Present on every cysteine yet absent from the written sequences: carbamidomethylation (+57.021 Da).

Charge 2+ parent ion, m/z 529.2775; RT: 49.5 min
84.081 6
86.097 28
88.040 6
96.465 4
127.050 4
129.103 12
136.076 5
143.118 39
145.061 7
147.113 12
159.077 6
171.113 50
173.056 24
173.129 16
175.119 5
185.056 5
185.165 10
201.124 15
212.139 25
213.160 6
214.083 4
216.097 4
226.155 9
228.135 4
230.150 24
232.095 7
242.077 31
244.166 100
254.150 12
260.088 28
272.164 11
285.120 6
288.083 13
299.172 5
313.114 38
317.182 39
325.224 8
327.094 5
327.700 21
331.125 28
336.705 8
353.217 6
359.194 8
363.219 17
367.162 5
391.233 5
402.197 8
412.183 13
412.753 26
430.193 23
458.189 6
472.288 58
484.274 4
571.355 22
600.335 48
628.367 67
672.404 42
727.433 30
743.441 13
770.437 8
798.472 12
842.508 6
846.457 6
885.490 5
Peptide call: DGSAVGVIDPK [probable, 90%]
Molecular formula: C45H76N12O17
Error: -4.4 ppm
Backbone bonds with an ion: 7 of 10
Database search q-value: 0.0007
Protein: Citrate synthase (WBGene00092000, A0A454XLK2)
Protein positions: 225-235
Protein's organism: Pristionchus pacificus
Precursor neutral mass: 1056.540 Da
Residues the ladder does not order: D1-G2, G6-I8
Annotation: 84.081 [immonium K-NH3] | 86.097 [immonium L/I] | 88.040 [a1] | 129.103 [y1-H2O] | 143.118 [AV-CO internal] | 145.061 [a2] | 147.113 [y1] | 159.077 [SA internal] | 171.113 [AV internal] | 173.056 [b2] | 185.165 [VI-CO internal] | 213.160 [VI internal] | 216.097 [GSA internal] | 226.155 [y2-H2O] | 228.135 [AVG internal] | 232.095 [a3] | 242.077 [b3-H2O] | 244.166 [y2] | 260.088 [b3] | 313.114 [b4-H2O] | 331.125 [b4] | 359.194 [y3] | 402.197 [a5] | 412.183 [b5-H2O] | 430.193 [b5] | 628.367 [y6] | 727.433 [y7] | 798.472 [y8]

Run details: Species in the dataset: Caenorhabditis briggsae and Pristionchus pacificus. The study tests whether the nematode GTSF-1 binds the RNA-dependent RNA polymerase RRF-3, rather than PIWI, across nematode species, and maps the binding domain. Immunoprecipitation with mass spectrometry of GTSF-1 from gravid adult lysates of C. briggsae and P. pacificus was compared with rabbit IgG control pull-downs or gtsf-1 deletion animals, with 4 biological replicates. Recorded for this sample: material: whole animals (gravid adults); genotype: wild type; treatment: IgG control (rabbit IgG); time: adult; extract: immunoprecipitation. Enzyme used for proteolysis: trypsin. Precursors were fragmented using HCD; instrument: Q Exactive Plus.